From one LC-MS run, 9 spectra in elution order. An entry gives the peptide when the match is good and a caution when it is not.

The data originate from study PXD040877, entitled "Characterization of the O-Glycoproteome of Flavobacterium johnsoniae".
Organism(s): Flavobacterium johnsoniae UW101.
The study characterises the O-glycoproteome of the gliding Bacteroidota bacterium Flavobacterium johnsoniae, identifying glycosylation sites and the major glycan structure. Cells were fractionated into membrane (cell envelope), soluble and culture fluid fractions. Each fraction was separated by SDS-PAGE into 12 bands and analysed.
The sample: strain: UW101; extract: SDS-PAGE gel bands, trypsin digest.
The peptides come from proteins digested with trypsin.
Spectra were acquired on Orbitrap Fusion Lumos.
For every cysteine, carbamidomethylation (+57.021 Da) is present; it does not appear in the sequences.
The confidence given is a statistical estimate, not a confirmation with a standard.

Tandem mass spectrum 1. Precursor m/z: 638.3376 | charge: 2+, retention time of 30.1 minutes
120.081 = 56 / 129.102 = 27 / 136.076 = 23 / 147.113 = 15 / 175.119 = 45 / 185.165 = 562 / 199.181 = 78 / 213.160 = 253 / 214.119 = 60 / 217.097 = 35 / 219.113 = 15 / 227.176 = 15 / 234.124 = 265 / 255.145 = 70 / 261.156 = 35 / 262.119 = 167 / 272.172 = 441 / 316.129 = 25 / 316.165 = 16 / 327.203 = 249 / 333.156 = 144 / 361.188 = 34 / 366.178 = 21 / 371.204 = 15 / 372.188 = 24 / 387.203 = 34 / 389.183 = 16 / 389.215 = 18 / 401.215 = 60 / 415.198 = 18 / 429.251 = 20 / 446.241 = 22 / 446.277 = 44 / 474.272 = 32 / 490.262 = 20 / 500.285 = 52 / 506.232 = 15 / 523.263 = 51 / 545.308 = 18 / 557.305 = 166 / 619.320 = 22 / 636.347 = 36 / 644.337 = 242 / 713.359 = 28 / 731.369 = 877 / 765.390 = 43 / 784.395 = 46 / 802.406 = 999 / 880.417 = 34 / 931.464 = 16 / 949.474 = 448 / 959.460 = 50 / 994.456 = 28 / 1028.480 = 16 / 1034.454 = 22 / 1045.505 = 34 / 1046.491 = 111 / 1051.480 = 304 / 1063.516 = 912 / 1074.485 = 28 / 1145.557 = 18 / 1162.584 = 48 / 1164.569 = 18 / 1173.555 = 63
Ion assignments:
| m/z | ion |
|---|---|
| 175.119 | y_1 |
| 272.172 | y_2 |
| 401.215 | y_3 |
| 500.285 | y_4 |
| 557.305 | y_5 |
| 644.337 | y_6 |
| 731.369 | y_7 |
| 802.406 | y_8 |
| 949.474 | y_9 |
| 1063.516 | y_10 |
| 1162.584 | y_11 |
| 213.160 | b_2 |
| 327.203 | b_3 |
| 474.272 | b_4 |
| 545.308 | b_5 |
| 255.145 | y_2-NH3 |
| 713.359 | y_7-H2O |
| 784.395 | y_8-H2O |
| 931.464 | y_9-H2O |
| 1045.505 | y_10-H2O |
| 1046.491 | y_10-NH3 |
| 523.263 | y_10-H2O++ |
| 1145.557 | y_11-NH3 |
| 185.165 | a_2 |
| 446.277 | a_4 |
| 214.119 | internal VN |
| 219.113 | internal FA |
| 234.124 | internal NF-CO |
| 262.119 | internal NF |
| 333.156 | internal NFA |
| 361.188 | internal VNF |
| 120.081 | imm. F |
Rank 1: LVNFASSGVEPR
Match confidence: very high
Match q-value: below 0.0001; Measured neutral mass: 1274.661 Da
Looks chimeric with: LIGNDELGQYR [z=2] - b_2 227.176, y_5 636.347, y_6 765.390, y_7 880.417, y_8 994.456, y_9 1051.480, y_10 1164.569

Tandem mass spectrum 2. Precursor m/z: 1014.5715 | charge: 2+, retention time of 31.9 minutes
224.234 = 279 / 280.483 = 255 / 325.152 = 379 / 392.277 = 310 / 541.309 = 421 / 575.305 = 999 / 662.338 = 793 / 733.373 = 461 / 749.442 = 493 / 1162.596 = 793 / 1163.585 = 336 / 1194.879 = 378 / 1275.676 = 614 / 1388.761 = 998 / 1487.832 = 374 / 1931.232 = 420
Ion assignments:
| m/z | ion |
|---|---|
| 575.305 | y_5 |
| 662.338 | y_6 |
| 733.373 | y_7 |
| 1162.596 | y_11 |
| 1275.676 | y_12 |
| 1388.761 | y_13 |
| 1487.832 | y_14 |
| 541.309 | b_6 |
Rank 1: AKGGQVVLLTNTLASPTTEK
Match confidence: high
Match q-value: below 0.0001; Measured neutral mass: 2027.128 Da

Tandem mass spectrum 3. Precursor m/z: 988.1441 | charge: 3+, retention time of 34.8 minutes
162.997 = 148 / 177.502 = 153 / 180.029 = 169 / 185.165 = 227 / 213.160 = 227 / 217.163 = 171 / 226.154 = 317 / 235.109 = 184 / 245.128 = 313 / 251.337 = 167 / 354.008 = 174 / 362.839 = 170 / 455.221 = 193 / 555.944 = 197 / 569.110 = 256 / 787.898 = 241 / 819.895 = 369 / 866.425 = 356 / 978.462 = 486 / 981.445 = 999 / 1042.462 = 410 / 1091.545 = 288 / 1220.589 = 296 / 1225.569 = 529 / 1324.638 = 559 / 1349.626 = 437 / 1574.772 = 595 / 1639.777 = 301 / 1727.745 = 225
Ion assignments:
| m/z | ion |
|---|---|
| 1042.462 | y_8 |
| 819.895 | y_13++ |
| 213.160 | b_2 |
| 866.425 | b_8 |
| 981.445 | b_9 |
| 1225.569 | b_11 |
| 1324.638 | b_12 |
| 978.462 | y_8-CH4SO |
| 1091.545 | y_9-CH4SO |
| 1220.589 | y_10-CH4SO |
| 1349.626 | y_11-CH4SO |
| 787.898 | y_13-CH4SO++ |
| 185.165 | a_2 |
| 226.154 | internal PK |
| 235.109 | internal SF |
| 245.128 | internal PF |
Rank 1: VLICHGADDPFVPKEEITSFQQEM[+15.9949]R
Match confidence: high
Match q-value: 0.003; Measured neutral mass: 2961.410 Da

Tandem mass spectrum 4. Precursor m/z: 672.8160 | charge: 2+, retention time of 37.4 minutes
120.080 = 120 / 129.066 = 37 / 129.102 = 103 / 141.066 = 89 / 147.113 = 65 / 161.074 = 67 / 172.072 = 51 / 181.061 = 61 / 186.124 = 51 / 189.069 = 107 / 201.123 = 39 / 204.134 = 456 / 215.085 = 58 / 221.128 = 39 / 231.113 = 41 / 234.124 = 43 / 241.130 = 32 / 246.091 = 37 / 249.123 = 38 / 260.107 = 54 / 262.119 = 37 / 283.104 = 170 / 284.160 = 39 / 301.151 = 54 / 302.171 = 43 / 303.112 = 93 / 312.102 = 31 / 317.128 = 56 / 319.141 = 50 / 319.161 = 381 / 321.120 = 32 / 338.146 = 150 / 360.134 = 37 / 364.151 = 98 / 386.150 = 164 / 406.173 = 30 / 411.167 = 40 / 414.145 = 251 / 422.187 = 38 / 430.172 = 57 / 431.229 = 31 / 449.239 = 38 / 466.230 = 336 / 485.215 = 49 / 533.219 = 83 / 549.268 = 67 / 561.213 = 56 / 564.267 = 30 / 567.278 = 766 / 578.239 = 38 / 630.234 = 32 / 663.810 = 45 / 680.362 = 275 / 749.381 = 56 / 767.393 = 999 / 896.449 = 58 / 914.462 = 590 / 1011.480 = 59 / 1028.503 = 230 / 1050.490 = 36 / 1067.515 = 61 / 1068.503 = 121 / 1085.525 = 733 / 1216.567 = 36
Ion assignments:
| m/z | ion |
|---|---|
| 147.113 | y_1 |
| 204.134 | y_2 |
| 319.161 | y_3 |
| 466.230 | y_4 |
| 567.278 | y_5 |
| 680.362 | y_6 |
| 767.393 | y_7 |
| 914.462 | y_8 |
| 1028.503 | y_9 |
| 1085.525 | y_10 |
| 1216.567 | y_11 |
| 129.066 | b_2 |
| 260.107 | b_3 |
| 317.128 | b_4 |
| 578.239 | b_6 |
| 129.102 | y_1-H2O |
| 186.124 | y_2-H2O |
| 301.151 | y_3-H2O |
| 549.268 | y_5-H2O |
| 749.381 | y_7-H2O |
| 896.449 | y_8-H2O |
| 1011.480 | y_9-NH3 |
| 1067.515 | y_10-H2O |
| 1068.503 | y_10-NH3 |
| 414.145 | b_5-NH3 |
| 561.213 | b_6-NH3 |
| 663.810 | p-H2O++ |
| 161.074 | internal GM-CO |
| 172.072 | internal GN |
| 189.069 | internal GM |
| 201.123 | internal SI |
| 221.128 | internal TF-CO |
| 231.113 | internal TF-H2O |
| 234.124 | internal NF-CO |
| 246.091 | internal GMG |
| 249.123 | internal TF |
| 262.119 | internal NF |
| 284.160 | internal SIT-H2O |
| 302.171 | internal SIT |
| 303.112 | internal MGN |
| 319.141 | internal GNF |
| 360.134 | internal GMGN |
| 364.151 | internal TFD |
| 406.173 | internal GNFS |
| 449.239 | internal FSIT |
| 120.080 | imm. F |
Rank 1: AGMGNFSITFDGK
Match confidence: very high
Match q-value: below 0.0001; Measured neutral mass: 1343.617 Da

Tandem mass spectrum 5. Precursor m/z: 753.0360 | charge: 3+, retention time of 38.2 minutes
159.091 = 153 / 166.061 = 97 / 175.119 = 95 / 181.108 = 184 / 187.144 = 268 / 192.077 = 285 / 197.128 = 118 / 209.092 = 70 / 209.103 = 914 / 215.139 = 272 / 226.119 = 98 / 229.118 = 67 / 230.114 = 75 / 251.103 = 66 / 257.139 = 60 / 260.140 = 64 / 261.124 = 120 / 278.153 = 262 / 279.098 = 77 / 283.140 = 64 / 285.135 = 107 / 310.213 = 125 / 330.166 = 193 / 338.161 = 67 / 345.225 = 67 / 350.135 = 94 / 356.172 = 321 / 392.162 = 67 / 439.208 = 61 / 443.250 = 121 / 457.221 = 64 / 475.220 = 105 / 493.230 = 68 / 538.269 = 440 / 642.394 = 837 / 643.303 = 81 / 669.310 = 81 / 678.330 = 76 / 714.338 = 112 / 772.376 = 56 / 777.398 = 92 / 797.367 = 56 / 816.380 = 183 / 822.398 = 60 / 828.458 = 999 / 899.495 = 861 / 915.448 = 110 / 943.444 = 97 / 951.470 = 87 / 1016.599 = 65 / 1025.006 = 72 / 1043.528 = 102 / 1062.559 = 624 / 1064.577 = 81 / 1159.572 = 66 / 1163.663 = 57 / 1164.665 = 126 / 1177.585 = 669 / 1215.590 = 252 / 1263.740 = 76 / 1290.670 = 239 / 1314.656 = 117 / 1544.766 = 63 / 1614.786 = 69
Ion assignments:
| m/z | ion |
|---|---|
| 278.153 | y_2 |
| 538.269 | y_4 |
| 669.310 | y_5 |
| 816.380 | y_6 |
| 915.448 | y_7 |
| 1215.590 | y_10 |
| 1314.656 | y_11 |
| 1614.786 | y_14 |
| 951.470 | y_16++ |
| 1025.006 | y_17++ |
| 209.103 | b_2 |
| 356.172 | b_3 |
| 457.221 | b_4 |
| 643.303 | b_5 |
| 714.338 | b_6 |
| 943.444 | b_8 |
| 261.124 | y_2-NH3 |
| 338.161 | b_3-H2O |
| 439.208 | b_4-H2O |
| 797.367 | b_7-H2O |
| 181.108 | a_2 |
| 392.162 | internal MPY |
| 159.091 | imm. W |
Rank 1: AHFTWATQVGDKVFMPYMK
Match confidence: very high
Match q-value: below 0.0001; Measured neutral mass: 2256.086 Da
Looks chimeric with: LTIDYAGEPSLGIR [z=2] - y_1 175.119, b_2 215.139, y_3 345.225, b_4 443.250, y_6 642.394, y_8 828.458, y_9 899.495, y_10 1062.559, y_11 1177.585, y_12 1290.670

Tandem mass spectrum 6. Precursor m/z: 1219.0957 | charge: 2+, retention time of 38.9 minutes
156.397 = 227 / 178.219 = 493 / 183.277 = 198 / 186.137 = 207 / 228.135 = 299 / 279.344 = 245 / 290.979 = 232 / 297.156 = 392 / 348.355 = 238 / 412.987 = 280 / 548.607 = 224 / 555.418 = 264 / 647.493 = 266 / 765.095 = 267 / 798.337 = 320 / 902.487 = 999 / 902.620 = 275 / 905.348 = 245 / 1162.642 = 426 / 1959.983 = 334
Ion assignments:
| m/z | ion |
|---|---|
| 902.487 | y_8 |
| 1162.642 | y_10 |
| 1959.983 | y_17 |
| 228.135 | b_2 |
| 297.156 | b_3-H2O |
Rank 1: NLSYPGYTTYDFLPSGKPNFR
Match confidence: low
Measured neutral mass: 2436.177 Da

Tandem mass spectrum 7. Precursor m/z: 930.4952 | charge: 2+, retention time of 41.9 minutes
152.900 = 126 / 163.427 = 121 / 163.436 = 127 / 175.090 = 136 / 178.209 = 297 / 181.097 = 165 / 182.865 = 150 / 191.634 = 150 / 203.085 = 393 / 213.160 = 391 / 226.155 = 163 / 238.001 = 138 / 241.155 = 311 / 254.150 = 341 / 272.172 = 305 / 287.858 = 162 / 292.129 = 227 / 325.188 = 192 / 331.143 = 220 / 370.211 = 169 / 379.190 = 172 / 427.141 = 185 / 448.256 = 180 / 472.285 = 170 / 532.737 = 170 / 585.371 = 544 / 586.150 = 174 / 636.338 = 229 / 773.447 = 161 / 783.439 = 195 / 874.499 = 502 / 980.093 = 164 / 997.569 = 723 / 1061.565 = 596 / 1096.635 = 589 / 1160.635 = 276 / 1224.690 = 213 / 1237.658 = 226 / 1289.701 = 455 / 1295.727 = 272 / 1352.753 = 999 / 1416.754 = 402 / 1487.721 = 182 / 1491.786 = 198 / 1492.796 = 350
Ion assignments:
| m/z | ion |
|---|---|
| 272.172 | y_2 |
| 472.285 | y_4 |
| 585.371 | y_5 |
| 1061.565 | y_9 |
| 1160.635 | y_10 |
| 1416.754 | y_13 |
| 203.085 | b_2 |
| 331.143 | b_4 |
| 783.439 | y_7-CH4SO |
| 997.569 | y_9-CH4SO |
| 1096.635 | y_10-CH4SO |
| 1224.690 | y_11-CH4SO |
| 636.338 | y_11-NH3++ |
| 1295.727 | y_12-CH4SO |
| 1352.753 | y_13-CH4SO |
| 175.090 | a_2 |
| 370.211 | internal LGAQ |
Rank 1: MAAGLGAQVTIM[+15.9949]DLSLPR
Match confidence: high
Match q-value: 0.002; Measured neutral mass: 1858.976 Da

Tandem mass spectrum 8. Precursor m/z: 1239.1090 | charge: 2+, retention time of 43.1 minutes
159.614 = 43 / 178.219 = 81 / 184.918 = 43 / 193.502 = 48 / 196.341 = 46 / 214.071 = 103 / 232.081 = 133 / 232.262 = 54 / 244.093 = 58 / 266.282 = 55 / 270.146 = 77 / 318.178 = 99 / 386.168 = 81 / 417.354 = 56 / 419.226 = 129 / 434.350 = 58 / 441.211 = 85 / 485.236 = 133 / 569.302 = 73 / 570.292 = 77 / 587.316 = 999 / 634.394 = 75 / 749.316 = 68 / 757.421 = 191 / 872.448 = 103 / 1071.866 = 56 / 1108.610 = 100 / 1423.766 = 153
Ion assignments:
| m/z | ion |
|---|---|
| 318.178 | y_3 |
| 419.226 | y_4 |
| 587.316 | y_6 |
| 757.421 | y_8 |
| 872.448 | y_9 |
| 485.236 | b_6 |
| 569.302 | y_6-H2O |
| 570.292 | y_6-NH3 |
| 244.093 | internal NE |
| 270.146 | internal PAT |
| 441.211 | internal PATGN |
Rank 1: AAVDAGVGSVMASFNEVDGIPATGNK
Match confidence: low
Measured neutral mass: 2476.203 Da

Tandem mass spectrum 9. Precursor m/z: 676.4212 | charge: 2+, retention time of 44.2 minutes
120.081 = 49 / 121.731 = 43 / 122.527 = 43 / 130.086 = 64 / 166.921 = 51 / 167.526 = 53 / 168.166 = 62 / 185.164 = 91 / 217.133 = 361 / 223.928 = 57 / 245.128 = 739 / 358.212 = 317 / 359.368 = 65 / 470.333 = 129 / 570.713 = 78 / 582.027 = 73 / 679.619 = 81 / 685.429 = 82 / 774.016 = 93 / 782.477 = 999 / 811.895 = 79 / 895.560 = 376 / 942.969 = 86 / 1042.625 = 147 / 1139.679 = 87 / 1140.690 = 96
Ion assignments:
| m/z | ion |
|---|---|
| 470.333 | y_4 |
| 685.429 | y_6 |
| 782.477 | y_7 |
| 895.560 | y_8 |
| 1042.625 | y_9 |
| 1139.679 | y_10 |
| 130.086 | y_1-NH3 |
| 185.164 | a_2 |
| 217.133 | internal PF-CO |
| 245.128 | internal PF |
| 358.212 | internal PFL |
| 120.081 | imm. F |
| 1140.690 | y_10 isotope |
Rank 1: LVPFLPTNPILK
Match confidence: very high
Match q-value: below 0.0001; Measured neutral mass: 1350.828 Da